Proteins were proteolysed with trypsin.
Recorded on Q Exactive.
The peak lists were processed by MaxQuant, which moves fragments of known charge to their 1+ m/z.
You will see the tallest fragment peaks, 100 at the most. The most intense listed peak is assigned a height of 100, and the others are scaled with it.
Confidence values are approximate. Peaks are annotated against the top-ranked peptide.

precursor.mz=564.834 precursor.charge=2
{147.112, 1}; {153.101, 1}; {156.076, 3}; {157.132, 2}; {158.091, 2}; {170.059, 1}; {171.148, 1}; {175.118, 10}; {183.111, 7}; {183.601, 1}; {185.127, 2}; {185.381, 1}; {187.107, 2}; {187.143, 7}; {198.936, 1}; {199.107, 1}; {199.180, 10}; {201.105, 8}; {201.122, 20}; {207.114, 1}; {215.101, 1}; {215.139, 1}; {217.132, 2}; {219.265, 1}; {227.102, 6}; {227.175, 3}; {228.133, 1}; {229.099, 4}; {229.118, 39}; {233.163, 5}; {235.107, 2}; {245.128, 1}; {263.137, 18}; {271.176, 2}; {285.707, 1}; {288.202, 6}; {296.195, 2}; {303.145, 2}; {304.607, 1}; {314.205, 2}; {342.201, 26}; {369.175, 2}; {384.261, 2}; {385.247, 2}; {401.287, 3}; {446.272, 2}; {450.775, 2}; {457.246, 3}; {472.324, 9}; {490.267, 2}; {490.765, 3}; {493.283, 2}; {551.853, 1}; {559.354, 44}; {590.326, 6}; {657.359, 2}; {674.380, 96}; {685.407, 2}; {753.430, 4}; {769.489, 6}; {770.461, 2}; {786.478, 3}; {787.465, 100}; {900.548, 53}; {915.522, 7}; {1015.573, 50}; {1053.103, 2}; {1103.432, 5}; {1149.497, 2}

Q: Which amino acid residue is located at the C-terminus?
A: R (arginine).

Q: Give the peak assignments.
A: 175.118 y1, 288.202 y2, 401.287 y3, 472.324 y4, 559.354 y5, 674.380 y6, 787.465 y7, 900.548 y8, 450.775 y8(2+), 1015.573 y9, 229.118 b2, 342.201 b3, 158.091 y1-NH3, 271.176 y2-NH3, 384.261 y3-NH3, 657.359 y6-NH3, 201.122 a2, 314.205 a3, 157.132 AL-CO internal, 185.127 AL internal, 199.180 IL-CO internal, 227.175 IL internal

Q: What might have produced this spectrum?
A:
1. IDILDSALLR	0.99

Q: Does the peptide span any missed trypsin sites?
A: Missed cleavages: none.